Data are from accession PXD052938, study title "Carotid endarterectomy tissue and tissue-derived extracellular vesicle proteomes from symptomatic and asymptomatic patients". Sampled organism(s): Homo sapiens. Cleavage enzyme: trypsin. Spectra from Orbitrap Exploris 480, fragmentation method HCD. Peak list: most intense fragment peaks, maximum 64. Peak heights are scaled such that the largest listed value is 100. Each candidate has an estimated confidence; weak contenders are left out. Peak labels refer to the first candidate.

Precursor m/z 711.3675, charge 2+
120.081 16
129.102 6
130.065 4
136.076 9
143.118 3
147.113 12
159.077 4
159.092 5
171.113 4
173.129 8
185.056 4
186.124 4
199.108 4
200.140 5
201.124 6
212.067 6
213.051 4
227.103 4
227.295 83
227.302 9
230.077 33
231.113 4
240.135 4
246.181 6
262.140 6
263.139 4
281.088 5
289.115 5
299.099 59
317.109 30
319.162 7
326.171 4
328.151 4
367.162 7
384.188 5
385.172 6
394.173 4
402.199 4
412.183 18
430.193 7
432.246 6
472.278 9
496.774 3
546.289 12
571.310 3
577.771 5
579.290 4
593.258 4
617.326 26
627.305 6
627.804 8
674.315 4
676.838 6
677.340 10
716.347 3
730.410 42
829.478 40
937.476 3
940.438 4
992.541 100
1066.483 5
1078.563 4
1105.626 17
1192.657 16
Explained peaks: 129.10 y1-H2O | 136.08 imm. Y | 143.12 int. LG-CO | 147.11 y1 | 171.11 int. LG | 173.13 int. SI-CO | 201.12 int. SI | 212.07 b2-H2O | 213.05 b2-NH3 | 230.08 b2 | 262.14 y2 | 263.14 int. YV | 289.12 a3 | 299.10 b3-H2O | 317.11 b3 | 319.16 y3 | 402.20 a4 | 412.18 b4-H2O | 430.19 b4 | 432.25 y4 | 496.77 y9 2+ | 546.29 y5 | 593.26 b5 | 617.33 y6 | 674.32 b6-H2O | 730.41 y7 | 829.48 y8 | 992.54 y9 | 1105.63 y10 | 1192.66 y11
Proposed peptide: DNSIYVLANLGDK
Certainty: high, 99%
Molecular formula: C62H100N16O22 | Calculated monoisotopic mass: 1420.7198 Da | Precursor error: +0.4 ppm | Taxon: Homo sapiens | Neutral mass: 1420.720 Da | Residues the ladder does not order: D1-N2